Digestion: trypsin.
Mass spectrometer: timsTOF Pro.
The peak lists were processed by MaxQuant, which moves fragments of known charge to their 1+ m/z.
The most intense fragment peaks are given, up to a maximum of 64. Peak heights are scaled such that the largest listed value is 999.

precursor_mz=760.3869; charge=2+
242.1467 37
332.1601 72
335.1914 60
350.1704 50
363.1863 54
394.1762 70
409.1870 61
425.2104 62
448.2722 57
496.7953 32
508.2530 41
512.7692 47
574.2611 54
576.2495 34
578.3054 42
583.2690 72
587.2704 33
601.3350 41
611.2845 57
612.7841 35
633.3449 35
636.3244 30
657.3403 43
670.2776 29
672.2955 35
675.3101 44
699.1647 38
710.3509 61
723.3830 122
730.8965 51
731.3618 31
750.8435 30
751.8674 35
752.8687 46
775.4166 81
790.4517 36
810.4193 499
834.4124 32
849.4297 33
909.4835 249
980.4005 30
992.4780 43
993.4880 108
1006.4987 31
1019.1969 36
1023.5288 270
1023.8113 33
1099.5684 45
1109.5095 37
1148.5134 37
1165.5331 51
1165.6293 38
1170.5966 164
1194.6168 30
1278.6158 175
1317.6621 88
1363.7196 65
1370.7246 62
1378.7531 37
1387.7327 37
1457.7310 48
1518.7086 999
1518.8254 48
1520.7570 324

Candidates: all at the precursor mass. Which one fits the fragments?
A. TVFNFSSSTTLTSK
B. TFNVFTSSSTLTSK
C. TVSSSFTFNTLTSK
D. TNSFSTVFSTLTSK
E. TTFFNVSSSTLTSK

Candidate E. A count of matched b and y ions gives 2 for A, 6 for B, 2 for C, 2 for D and 11 for E.

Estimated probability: 0.99
Matched peaks:
mz,ion
332.16,b3-H2O
335.19,y3
350.17,b3
409.19,internal-FFN
448.27,y4
508.25,internal-FFNV
611.28,b5
710.35,b6
723.38,y7
751.87,prec-NH3 2+
810.42,y8
909.48,y9
1006.50,y10-NH3
1023.53,y10
1170.60,y11
1317.66,y12